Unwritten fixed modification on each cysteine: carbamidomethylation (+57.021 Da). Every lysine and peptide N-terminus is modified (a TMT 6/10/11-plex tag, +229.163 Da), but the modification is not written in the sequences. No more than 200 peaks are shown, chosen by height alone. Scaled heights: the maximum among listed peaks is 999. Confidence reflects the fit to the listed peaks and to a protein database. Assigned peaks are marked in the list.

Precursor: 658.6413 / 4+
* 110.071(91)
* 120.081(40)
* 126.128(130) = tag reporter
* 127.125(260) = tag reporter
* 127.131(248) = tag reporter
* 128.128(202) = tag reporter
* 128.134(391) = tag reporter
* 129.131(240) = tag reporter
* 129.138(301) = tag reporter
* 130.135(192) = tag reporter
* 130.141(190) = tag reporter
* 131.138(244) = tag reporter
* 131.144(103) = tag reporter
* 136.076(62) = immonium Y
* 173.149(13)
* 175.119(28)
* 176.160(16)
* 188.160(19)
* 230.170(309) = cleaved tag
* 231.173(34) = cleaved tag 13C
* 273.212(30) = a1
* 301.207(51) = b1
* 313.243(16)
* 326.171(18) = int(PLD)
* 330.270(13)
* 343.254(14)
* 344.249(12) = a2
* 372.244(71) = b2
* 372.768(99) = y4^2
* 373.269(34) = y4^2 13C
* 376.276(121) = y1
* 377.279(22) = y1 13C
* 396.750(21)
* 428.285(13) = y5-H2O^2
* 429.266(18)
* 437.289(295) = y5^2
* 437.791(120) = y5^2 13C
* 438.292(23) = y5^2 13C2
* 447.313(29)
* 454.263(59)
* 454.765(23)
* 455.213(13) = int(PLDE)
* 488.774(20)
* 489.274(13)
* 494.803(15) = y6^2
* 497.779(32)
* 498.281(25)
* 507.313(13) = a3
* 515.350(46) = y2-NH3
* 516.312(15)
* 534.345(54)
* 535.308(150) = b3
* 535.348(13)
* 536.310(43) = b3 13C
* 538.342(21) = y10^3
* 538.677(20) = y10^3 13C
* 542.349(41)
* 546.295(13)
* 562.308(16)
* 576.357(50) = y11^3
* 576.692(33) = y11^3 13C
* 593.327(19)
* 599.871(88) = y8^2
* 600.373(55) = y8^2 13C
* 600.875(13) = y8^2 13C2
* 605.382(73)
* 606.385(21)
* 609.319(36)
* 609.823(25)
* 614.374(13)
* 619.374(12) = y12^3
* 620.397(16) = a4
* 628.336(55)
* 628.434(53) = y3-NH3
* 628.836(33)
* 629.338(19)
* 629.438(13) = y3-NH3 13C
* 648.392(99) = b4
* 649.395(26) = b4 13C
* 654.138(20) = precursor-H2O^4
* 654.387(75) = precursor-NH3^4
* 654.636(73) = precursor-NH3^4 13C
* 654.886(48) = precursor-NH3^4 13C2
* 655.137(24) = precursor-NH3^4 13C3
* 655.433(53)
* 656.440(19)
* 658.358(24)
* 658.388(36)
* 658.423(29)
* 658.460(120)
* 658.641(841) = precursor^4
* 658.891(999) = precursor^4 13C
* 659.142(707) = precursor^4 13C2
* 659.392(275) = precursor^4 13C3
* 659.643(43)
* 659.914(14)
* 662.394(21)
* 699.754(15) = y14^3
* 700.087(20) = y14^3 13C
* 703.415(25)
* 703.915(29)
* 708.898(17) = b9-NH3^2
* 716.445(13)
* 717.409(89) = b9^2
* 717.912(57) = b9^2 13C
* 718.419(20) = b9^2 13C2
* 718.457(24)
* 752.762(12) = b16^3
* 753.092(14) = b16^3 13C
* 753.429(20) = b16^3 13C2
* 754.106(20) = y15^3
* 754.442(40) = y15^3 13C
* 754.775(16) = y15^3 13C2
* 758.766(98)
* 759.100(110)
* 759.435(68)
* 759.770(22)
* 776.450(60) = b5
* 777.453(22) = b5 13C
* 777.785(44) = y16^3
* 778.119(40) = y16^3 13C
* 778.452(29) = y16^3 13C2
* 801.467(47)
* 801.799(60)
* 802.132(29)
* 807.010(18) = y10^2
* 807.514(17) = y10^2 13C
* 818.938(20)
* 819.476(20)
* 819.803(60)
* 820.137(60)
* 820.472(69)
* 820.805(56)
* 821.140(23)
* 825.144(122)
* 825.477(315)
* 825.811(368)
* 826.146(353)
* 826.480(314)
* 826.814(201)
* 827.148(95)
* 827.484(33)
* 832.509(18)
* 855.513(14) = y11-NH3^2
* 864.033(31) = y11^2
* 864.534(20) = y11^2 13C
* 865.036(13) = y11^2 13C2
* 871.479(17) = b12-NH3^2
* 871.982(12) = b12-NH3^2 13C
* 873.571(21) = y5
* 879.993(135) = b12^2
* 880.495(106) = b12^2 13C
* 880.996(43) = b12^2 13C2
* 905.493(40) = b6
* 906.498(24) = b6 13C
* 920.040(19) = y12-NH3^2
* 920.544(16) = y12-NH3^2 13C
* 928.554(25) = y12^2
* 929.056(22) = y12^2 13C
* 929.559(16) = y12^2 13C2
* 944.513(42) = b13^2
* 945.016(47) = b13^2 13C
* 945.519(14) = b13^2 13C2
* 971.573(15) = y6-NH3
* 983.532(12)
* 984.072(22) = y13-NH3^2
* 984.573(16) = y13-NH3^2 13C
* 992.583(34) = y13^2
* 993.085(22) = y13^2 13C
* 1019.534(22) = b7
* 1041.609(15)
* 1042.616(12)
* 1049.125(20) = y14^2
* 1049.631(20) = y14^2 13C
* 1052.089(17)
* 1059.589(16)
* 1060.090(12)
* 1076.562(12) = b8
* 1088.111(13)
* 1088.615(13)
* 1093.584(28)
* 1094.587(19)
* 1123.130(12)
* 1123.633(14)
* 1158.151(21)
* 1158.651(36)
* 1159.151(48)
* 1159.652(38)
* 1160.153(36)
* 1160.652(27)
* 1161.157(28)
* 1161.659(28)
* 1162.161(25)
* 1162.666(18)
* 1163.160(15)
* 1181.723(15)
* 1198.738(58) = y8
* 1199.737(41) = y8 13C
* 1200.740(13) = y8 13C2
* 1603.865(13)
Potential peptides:
1. AAYLQENGKPLDEVLRK	99%
Monoisotopic mass: 2630.5364 Da | Mass error: -0.1 ppm | Matched intensity: 67% | Backbone bonds with an ion: 13 of 16 | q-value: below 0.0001 | Source protein: Annexin A1 (Anxa1, P10107) | Location: 82-98 | Species: Mus musculus | Neutral mass: 2630.536 Da | Stretches of unproven order: P10-L11, V14-R16

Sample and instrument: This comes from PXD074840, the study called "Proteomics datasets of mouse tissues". Sample organism: Mus musculus. The sample: strain: C57BL/6N; sex: male and female mixed in TMT set. Proteolysis: trypsin. The instrument was Orbitrap Exploris 240, and the fragmentation method was HCD.